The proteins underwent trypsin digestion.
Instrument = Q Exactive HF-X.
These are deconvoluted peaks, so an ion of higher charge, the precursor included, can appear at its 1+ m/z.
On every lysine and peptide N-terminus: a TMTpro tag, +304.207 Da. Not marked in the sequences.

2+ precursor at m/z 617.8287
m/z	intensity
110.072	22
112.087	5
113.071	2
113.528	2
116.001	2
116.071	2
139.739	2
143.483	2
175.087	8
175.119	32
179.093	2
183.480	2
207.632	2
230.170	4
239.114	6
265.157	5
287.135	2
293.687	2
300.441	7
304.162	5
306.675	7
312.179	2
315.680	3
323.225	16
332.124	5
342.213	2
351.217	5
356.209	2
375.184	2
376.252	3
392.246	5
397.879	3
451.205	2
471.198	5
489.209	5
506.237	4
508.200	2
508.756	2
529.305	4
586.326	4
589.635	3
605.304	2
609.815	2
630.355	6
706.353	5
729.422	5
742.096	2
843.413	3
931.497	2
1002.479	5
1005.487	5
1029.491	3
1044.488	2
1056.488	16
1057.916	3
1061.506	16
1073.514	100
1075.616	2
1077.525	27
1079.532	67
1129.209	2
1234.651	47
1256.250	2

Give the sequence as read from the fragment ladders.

Neutral mass 1233.643 Da (precursor m/z 617.8287, 2+).

y ladder, starting at 19.018 for water plus a proton, read from the C-terminus:
y1 175.119: +156.101 = R
y2 304.162: +129.043 = E
y ion 506.237: +202.075 = tentatively A + M, or C + V, or D + S, order unknown
y ion 605.304: +99.067 = V
y ion 706.353: +101.049 = T
y ion 843.413: +137.060 = H
Going from the last y ion to the whole peptide (MH+): 391.24 = S with the terminal +304.21

b ions, from the N-terminus, starting at a proton (1.007):
b1 392.246: +391.239 = S with the terminal +304.21
b2 529.305: +137.059 = H
b3 630.355: +101.050 = T
b4 729.422: +99.067 = V
b ion 931.497: +202.075 = tentatively A + M, or C + V, or D + S, order unknown
Remaining mass between the last b ion and MH+ - H2O: 285.14 = tentatively E + R, or V + W, order unknown

Together the steps give SHTV{202.075}ER, with each open stretch written as its mass.

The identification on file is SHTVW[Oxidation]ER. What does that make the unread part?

202.075 = W[Oxidation] (calculated 202.074)
The peptide's calculated mass is 1233.643 Da.

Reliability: probable, 90%
Peaks accounted for: 110.072: immonium H | 112.087: immonium R-17 | 175.119: y_1 | 287.135: y_2-17 | 304.162: y_2 | 356.209: b_4-18^2+ | 392.246: b_1 | 489.209: y_3-17 | 506.237: y_3 | 529.305: b_2 | 605.304: y_4 | 630.355: b_3 | 706.353: y_5 | 729.422: b_4 | 843.413: y_6 | 931.497: b_5 | 1234.651: precursor